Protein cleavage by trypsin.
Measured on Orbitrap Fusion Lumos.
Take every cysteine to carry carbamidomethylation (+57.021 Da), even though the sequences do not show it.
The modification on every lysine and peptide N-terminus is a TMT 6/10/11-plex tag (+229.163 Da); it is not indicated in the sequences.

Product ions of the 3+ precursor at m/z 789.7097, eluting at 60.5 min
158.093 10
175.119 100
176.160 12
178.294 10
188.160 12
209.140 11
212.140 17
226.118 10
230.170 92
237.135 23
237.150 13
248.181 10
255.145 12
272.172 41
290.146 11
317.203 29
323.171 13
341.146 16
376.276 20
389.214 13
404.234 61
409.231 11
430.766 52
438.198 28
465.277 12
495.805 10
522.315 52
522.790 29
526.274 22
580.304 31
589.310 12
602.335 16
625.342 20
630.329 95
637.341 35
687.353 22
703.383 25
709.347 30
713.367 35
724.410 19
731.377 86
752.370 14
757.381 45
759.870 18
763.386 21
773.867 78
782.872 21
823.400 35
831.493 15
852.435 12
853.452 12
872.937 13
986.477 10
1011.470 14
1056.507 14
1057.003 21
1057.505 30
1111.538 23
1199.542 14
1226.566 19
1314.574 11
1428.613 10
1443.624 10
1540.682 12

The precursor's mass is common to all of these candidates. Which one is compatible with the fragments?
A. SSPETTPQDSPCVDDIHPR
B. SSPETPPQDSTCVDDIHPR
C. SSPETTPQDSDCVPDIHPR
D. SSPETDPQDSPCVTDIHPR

Candidate B. Counting the matched b and y ions gives 11 for A, 13 for B, 9 for C and 9 for D.

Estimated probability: 99%
Fragment matches: 175.119 -> y1, 272.172 -> y2, 409.231 -> y3, 522.315 -> y4, 637.341 -> y5, 752.370 -> y6, 1011.470 -> y8, 1199.542 -> y10, 1314.574 -> y11, 317.203 -> b1, 404.234 -> b2, 630.329 -> b4, 731.377 -> b5, 158.093 -> y1-17, 255.145 -> y2-17, 713.367 -> b5-18, 602.335 -> a4, 703.383 -> a5, 323.171 -> int. PPQ, 341.146 -> int. PQD, 438.198 -> int. PPQD, 230.170 -> cleaved tag